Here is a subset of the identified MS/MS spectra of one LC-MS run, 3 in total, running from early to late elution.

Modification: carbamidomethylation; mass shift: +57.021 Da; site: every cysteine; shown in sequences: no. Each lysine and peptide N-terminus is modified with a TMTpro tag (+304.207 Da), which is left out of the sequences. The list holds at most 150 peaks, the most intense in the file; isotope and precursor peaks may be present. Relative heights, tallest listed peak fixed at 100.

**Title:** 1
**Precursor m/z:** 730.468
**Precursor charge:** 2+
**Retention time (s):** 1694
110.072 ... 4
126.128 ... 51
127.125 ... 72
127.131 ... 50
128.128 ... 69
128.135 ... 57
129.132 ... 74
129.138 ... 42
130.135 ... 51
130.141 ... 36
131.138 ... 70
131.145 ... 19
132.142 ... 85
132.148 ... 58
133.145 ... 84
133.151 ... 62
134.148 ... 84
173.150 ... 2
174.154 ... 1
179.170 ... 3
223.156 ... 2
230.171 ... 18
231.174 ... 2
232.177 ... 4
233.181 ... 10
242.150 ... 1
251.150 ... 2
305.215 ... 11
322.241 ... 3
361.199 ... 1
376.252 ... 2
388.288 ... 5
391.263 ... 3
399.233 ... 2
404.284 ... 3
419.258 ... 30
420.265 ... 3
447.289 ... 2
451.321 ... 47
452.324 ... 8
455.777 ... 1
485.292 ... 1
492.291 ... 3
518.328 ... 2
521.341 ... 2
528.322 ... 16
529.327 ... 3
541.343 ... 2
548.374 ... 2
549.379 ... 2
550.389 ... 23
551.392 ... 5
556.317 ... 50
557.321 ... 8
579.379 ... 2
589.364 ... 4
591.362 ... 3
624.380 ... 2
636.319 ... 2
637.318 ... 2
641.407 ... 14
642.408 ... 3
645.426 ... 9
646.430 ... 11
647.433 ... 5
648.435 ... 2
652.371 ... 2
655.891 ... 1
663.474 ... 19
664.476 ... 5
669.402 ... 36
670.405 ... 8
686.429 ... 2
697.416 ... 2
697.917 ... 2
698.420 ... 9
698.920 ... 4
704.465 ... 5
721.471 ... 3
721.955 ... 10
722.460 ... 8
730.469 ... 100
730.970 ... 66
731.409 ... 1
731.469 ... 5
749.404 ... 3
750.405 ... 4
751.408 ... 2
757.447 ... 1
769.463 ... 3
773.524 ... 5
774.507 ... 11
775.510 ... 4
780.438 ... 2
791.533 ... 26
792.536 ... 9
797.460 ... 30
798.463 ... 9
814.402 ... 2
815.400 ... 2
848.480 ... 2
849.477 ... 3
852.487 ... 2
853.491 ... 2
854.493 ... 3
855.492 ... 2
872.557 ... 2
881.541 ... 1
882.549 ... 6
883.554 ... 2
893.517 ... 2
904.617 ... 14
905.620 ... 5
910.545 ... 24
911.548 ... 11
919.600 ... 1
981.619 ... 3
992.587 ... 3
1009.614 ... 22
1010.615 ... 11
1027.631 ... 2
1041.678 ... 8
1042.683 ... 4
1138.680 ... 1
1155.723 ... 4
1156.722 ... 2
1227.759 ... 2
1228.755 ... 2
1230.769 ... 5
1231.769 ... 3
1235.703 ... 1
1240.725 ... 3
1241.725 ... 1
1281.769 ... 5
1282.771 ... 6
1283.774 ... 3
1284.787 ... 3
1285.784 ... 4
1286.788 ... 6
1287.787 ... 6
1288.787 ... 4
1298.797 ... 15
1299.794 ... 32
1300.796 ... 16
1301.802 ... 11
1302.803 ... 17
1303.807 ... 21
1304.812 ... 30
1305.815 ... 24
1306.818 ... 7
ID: NHIQLVK, probability 99%
Share of listed intensity explained: 81% | Bond coverage: 6 of 6 | Residues whose order the peaks leave open: none
Peaks accounted for:
immonium H 110.072
tag reporter 126.128
tag reporter 127.125
tag reporter 127.131
tag reporter 128.128
tag reporter 128.135
tag reporter 129.132
tag reporter 129.138
tag reporter 130.135
tag reporter 130.141
tag reporter 131.138
tag reporter 131.145
tag reporter 132.142
tag reporter 132.148
tag reporter 133.145
tag reporter 133.151
tag reporter 134.148
int. HI-CO 223.156
int. IQ 242.150
int. HI 251.150
whole tag 305.215
a1 391.263
b4 2+ 399.233
b1 419.258
b1 isotope 420.265
y1 451.321
y1 isotope 452.324
b5 2+ 455.777
int. HIQL 492.291
y6 2+ 521.341
a2 528.322
a2 isotope 529.327
y2 550.389
y2 isotope 551.392
b2 556.317
b2 isotope 557.321
a3 641.407
a3 isotope 642.408
b3-NH3 652.371
y3 663.474
y3 isotope 664.476
b3 669.402
b3 isotope 670.405
parent-NH3 2+ 721.955
parent-NH3 2+ isotope 722.460
parent 2+ 730.469
parent 2+ isotope 730.970
parent 2+ 2nd isotope 731.469
a4 769.463
y4-H2O 773.524
y4-NH3 774.507
y4-NH3 isotope 775.510
b4-NH3 780.438
y4 791.533
y4 isotope 792.536
b4 797.460
b4 isotope 798.463
a5 882.549
a5 isotope 883.554
b5-NH3 893.517
y5 904.617
y5 isotope 905.620
b5 910.545
b5 isotope 911.548
a6 981.619
b6-NH3 992.587
b6 1009.614
b6 isotope 1010.615
y6 1041.678
y6 isotope 1042.683

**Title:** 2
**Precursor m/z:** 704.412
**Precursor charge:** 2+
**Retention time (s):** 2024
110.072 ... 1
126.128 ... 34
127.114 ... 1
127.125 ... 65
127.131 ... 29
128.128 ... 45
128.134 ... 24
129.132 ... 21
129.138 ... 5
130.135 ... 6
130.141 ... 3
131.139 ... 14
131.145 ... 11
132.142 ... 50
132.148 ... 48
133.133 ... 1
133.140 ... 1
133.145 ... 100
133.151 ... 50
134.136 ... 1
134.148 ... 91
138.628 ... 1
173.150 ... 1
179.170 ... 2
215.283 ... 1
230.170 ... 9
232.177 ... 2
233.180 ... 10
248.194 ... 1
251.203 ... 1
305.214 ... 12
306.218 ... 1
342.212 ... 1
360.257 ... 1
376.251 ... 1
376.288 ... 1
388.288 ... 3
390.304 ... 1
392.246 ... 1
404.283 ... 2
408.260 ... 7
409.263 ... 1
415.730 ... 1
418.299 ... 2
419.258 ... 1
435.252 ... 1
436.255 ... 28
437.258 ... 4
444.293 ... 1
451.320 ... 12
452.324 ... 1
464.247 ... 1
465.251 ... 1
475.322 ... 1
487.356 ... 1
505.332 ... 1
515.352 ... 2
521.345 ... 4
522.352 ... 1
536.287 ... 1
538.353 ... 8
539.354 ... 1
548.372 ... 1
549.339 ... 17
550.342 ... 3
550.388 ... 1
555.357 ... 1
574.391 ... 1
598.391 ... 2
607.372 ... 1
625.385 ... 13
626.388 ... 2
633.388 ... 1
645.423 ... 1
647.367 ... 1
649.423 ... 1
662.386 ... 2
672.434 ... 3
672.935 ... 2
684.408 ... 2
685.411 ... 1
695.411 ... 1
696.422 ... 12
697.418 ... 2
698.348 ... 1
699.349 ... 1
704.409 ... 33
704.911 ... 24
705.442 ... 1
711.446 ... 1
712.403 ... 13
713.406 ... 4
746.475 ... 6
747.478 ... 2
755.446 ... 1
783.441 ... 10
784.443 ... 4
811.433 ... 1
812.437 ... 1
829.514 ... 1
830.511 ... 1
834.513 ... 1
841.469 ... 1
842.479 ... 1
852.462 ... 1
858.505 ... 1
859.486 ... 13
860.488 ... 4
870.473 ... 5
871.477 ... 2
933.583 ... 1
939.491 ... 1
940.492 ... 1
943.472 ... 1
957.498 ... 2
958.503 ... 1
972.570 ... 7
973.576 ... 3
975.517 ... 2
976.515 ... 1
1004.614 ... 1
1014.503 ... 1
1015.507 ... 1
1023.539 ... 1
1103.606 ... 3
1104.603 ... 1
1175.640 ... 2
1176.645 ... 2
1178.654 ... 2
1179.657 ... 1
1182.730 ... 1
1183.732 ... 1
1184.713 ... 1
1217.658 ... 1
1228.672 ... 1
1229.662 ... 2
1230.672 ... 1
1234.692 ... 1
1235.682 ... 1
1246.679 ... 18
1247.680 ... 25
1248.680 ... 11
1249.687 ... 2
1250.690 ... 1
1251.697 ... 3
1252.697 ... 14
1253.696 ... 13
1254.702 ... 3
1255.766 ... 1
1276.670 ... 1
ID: MIYASSK, probability 99%
Share of listed intensity explained: 81% | Bond coverage: 6 of 6 | Residues whose order the peaks leave open: none
Peaks accounted for:
tag reporter 126.128
tag reporter 127.125
tag reporter 127.131
tag reporter 128.128
tag reporter 128.134
tag reporter 129.132
tag reporter 129.138
tag reporter 130.135
tag reporter 130.141
tag reporter 131.139
tag reporter 131.145
tag reporter 132.142
tag reporter 132.148
tag reporter 133.140
tag reporter 133.145
tag reporter 133.151
tag reporter 134.148
whole tag 305.214
whole tag isotope 306.218
a1 408.260
a1 isotope 409.263
b1 436.255
b1 isotope 437.258
y1 451.320
y1 isotope 452.324
a2 521.345
a2 isotope 522.352
y2 538.353
y2 isotope 539.354
b2 549.339
b2 isotope 550.342
y3-H2O 607.372
y3 625.385
y3 isotope 626.388
a3 684.408
a3 isotope 685.411
parent-H2O 2+ 695.411
y4 696.422
parent 2+ 704.409
parent 2+ isotope 704.911
b3 712.403
b3 isotope 713.406
a4 755.446
b4 783.441
b4 isotope 784.443
y5-H2O 841.469
a5 842.479
b5-H2O 852.462
y5 859.486
y5 isotope 860.488
b5 870.473
b5 isotope 871.477
b6-H2O 939.491
b6-H2O isotope 940.492
b6 957.498
b6 isotope 958.503
y6 972.570
y6 isotope 973.576

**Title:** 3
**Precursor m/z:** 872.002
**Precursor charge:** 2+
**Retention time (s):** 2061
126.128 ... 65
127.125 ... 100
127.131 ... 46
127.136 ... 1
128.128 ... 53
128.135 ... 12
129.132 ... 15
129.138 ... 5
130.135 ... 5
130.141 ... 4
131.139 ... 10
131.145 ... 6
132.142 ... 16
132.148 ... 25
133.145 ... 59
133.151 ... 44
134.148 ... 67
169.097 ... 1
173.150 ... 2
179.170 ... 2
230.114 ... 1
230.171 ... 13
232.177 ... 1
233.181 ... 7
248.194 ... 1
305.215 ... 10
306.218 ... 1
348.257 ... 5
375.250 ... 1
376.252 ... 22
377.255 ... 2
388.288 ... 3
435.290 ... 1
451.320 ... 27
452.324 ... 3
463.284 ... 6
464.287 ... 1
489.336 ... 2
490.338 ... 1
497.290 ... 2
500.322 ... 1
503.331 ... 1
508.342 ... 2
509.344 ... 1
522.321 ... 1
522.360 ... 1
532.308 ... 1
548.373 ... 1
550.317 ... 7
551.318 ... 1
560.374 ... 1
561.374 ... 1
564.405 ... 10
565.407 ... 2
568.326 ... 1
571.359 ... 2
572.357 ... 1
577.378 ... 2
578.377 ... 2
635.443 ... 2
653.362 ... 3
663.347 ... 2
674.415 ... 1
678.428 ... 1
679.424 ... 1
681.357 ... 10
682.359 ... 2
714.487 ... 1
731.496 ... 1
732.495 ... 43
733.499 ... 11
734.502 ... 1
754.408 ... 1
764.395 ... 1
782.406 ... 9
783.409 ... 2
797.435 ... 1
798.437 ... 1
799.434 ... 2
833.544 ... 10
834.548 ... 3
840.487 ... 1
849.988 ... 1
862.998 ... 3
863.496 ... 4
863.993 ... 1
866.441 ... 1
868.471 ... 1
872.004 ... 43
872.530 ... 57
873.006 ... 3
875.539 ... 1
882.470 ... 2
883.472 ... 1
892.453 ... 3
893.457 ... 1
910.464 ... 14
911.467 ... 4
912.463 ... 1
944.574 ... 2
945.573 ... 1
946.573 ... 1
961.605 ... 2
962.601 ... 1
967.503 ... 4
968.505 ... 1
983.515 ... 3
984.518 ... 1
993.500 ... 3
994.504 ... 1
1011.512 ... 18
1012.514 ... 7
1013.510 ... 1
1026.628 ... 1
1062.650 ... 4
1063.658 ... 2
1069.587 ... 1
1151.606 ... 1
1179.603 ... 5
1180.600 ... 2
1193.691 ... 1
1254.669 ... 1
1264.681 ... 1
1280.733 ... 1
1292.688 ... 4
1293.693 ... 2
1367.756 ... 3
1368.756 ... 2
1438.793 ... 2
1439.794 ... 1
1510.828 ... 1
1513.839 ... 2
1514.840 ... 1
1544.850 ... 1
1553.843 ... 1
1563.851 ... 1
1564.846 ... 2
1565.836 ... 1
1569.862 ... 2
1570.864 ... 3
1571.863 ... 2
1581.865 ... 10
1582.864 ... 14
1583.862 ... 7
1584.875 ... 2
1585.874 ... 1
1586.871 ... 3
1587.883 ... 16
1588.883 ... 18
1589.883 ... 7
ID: ASSMTQTPALK, probability 99%
Share of listed intensity explained: 79% | Bond coverage: 10 of 10 | Residues whose order the peaks leave open: none
Peaks accounted for:
tag reporter 126.128
tag reporter 127.125
tag reporter 127.131
tag reporter 127.136
tag reporter 128.128
tag reporter 128.135
tag reporter 129.132
tag reporter 129.138
tag reporter 130.135
tag reporter 130.141
tag reporter 131.139
tag reporter 131.145
tag reporter 132.142
tag reporter 132.148
tag reporter 133.145
tag reporter 133.151
tag reporter 134.148
int. PA 169.097
int. TQ 230.114
whole tag 305.215
whole tag isotope 306.218
a1 348.257
b1 376.252
b1 isotope 377.255
a2 435.290
y1 451.320
y1 isotope 452.324
b2 463.284
b2 isotope 464.287
a3 522.321
b3-H2O 532.308
b3 550.317
b3 isotope 551.318
y2 564.405
y2 isotope 565.407
y3 635.443
a4 653.362
b4-H2O 663.347
b4 681.357
b4 isotope 682.359
y4-H2O 714.487
y4 732.495
y4 isotope 733.499
y4 2nd isotope 734.502
a5 754.408
b5-H2O 764.395
b5 782.406
b5 isotope 783.409
y5 833.544
y5 isotope 834.548
parent-H2O 2+ 862.998
parent-NH3 2+ 863.496
parent-NH3 2+ isotope 863.993
parent 2+ 872.004
a6 882.470
a6 isotope 883.472
b6-H2O 892.453
b6-H2O isotope 893.457
b6 910.464
b6 isotope 911.467
b6 2nd isotope 912.463
y6-NH3 944.574
y6-NH3 isotope 945.573
y6-NH3 2nd isotope 946.573
y6 961.605
y6 isotope 962.601
a7 983.515
a7 isotope 984.518
b7-H2O 993.500
b7-H2O isotope 994.504
b7 1011.512
b7 isotope 1012.514
b7 2nd isotope 1013.510
y7 1062.650
y7 isotope 1063.658
a9 1151.606
b9 1179.603
b9 isotope 1180.600
y8 1193.691
y9 1280.733
b10 1292.688
b10 isotope 1293.693
y10 1367.756
y10 isotope 1368.756

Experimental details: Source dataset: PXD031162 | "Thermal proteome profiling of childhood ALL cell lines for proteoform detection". Taxon: Homo sapiens. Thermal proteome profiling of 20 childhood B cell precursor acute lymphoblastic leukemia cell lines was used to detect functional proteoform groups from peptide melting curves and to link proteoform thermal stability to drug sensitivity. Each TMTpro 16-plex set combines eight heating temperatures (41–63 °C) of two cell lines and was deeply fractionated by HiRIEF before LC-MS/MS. Sample details: material: cells; health: childhood B cell precursor acute lymphoblastic leukemia; extract: soluble protein after heat treatment; fraction: 57. The digestion used trypsin. MS2 spectra: HCD, acquired on Q Exactive HF.